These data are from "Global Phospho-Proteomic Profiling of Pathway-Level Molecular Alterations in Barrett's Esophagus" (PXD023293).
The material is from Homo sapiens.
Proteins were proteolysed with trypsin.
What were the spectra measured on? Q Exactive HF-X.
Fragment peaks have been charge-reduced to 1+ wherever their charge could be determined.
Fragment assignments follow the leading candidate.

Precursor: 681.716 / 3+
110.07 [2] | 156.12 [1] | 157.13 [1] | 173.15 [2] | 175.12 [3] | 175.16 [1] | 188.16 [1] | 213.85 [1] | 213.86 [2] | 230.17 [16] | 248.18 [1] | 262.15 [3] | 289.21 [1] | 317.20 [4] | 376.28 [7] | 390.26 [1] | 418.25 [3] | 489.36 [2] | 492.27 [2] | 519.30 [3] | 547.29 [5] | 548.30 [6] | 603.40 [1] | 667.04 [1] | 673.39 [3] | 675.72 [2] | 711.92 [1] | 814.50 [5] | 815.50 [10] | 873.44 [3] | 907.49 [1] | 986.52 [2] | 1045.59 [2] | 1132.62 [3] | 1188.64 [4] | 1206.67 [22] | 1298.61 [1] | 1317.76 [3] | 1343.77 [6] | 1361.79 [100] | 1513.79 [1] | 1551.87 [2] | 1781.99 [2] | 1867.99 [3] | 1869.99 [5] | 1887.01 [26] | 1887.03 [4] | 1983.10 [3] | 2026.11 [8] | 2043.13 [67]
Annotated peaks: [(175.12, "y1+"), (262.15, "y2+"), (711.92, "y8++"), (1551.87, "y9+"), (492.27, "b2+"), (1781.99, "b9+"), (675.72, "p-H2O+++"), (2043.13, "p+"), (230.17, "whole tag")]
Leading candidate: (tmt)-FDESEK(tmt)TK(tmt)ESR - 90%
Modified residues: a TMT 6/10/11-plex tag on the N-terminus, a TMT 6/10/11-plex tag on K6 and a TMT 6/10/11-plex tag on K8 | Stretches of unproven order: F1-D2, S4-E9